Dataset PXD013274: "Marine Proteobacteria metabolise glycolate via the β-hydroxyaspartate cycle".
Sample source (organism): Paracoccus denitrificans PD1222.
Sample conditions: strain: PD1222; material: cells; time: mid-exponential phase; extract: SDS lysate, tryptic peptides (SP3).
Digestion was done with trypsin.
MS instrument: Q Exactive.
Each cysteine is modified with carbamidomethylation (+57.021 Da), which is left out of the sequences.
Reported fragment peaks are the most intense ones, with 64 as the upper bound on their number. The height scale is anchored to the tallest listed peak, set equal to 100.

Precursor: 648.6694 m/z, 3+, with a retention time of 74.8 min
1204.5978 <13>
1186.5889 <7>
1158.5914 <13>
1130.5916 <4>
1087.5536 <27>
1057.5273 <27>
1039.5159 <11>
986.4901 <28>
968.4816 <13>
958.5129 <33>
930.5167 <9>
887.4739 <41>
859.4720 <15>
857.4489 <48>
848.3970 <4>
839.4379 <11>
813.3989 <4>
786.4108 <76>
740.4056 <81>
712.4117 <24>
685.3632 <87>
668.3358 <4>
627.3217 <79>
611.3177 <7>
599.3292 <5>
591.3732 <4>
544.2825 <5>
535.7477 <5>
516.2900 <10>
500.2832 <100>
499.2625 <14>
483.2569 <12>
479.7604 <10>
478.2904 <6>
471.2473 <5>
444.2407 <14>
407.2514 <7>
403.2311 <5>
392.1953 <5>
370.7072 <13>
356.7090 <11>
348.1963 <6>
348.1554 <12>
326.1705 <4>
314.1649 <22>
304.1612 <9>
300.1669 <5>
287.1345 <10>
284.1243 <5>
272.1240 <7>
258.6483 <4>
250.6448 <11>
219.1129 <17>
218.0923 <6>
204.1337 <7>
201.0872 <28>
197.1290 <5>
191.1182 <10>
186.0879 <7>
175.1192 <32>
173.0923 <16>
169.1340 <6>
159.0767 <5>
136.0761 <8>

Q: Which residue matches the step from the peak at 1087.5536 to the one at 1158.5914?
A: The gap equals 71.0378 and corresponds to alanine (A), which has a residue mass of 71.0371.

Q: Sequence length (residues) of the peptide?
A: A total of 17 residues.

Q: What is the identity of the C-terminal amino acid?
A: R (arginine).

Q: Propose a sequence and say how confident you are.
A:
1. DRLNQIFAEATGQPVER	99%

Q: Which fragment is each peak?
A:
- y1, 175.1192
- y2, 304.1612
- y3, 403.2311
- y4, 500.2832
- y4^2+, 250.6448
- y6, 685.3632
- y7, 786.4108
- y8, 857.4489
- y9, 986.4901
- y10, 1057.5273
- y11, 1204.5978
- b4, 499.2625
- b5, 627.3217
- b5^2+, 314.1649
- b6, 740.4056
- b6^2+, 370.7072
- b7, 887.4739
- b7^2+, 444.2407
- b8, 958.5129
- b8^2+, 479.7604
- b9, 1087.5536
- b9^2+, 544.2825
- b10, 1158.5914
- y2-17, 287.1345
- y4-17, 483.2569
- y5-17, 611.3177
- y6-17, 668.3358
- y8-18, 839.4379
- y9-18, 968.4816
- y10-18, 1039.5159
- y11-18, 1186.5889
- b8-17^2+, 471.2473
- a5, 599.3292
- a6, 712.4117
- a8, 930.5167
- a10, 1130.5916
- internal TG, 159.0767
- internal PV-28, 169.1340
- internal AT, 173.0923
- internal GQ, 186.0879
- internal FA-28, 191.1182
- internal PV, 197.1290
- internal AE, 201.0872
- internal FA, 219.1129
- internal AEA, 272.1240
- internal PVE, 326.1705
- internal FAE, 348.1554

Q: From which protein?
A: ATP-dependent Clp protease proteolytic subunit (clpP, P54414), residues 150 to 166.

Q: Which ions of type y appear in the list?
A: y1, y2, y3, y4, y6, y7, y8, y9, y10 and y11.

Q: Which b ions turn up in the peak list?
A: b4, b5, b6, b7, b8, b9 and b10.

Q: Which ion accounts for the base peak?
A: The signal at m/z 500.2832 corresponds to y4, namely the last 4 residues (PVER), charge 1+.